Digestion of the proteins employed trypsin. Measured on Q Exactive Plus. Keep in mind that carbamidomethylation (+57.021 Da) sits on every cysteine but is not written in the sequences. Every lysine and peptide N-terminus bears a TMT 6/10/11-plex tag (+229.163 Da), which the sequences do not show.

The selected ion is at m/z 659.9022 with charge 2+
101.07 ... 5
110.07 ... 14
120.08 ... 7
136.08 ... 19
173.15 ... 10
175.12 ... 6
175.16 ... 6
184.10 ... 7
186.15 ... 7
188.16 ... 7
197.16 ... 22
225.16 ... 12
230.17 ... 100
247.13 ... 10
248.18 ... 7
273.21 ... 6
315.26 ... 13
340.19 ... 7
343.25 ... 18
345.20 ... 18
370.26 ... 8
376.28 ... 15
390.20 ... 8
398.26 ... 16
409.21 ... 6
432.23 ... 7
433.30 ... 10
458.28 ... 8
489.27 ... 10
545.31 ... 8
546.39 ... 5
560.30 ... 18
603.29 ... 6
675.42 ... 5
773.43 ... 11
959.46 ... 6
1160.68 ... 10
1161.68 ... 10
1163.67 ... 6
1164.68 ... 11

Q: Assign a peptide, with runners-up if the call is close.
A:
- DLSVEIGK, 99%

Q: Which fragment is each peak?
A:
whole tag 230.17
b1 345.20
y1 376.28
y2 433.30
b2 458.28
b3 545.31
y4 675.42
b5 773.43

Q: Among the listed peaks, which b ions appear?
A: b1, b2, b3 and b5.